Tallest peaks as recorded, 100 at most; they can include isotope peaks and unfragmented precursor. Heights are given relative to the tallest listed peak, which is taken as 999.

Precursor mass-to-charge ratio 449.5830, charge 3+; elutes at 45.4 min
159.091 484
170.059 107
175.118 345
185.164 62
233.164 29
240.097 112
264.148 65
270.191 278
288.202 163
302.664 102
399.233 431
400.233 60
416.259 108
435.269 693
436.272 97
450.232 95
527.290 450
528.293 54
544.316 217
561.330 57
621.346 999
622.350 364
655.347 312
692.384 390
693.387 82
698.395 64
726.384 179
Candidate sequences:
#1 RLEQQAWFIR (confident)
Modifications: none | Chemical formula: C62H95N19O15 | Calculated monoisotopic mass: 1345.7255 Da | Precursor mass error: +1.2 ppm
Marked peaks: 159.091 -> W immonium, 175.118 -> y1, 264.148 -> b4++, 270.191 -> b2, 288.202 -> y2, 302.664 -> y4-NH3++, 399.233 -> b3, 400.233 -> b3 isotope, 435.269 -> y3, 436.272 -> y3 isotope, 527.290 -> b4, 528.293 -> b4 isotope, 621.346 -> y4, 622.350 -> y4 isotope, 655.347 -> b5, 692.384 -> y5, 693.387 -> y5 isotope, 698.395 -> a6, 726.384 -> b6

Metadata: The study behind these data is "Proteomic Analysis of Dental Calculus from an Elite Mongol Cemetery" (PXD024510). Recorded for this sample: organism: Homo sapiens; material: dental calculus (archaeological); extract: SP3 protein extraction, trypsin digest. The sample was digested using trypsin. Instrument | Q Exactive.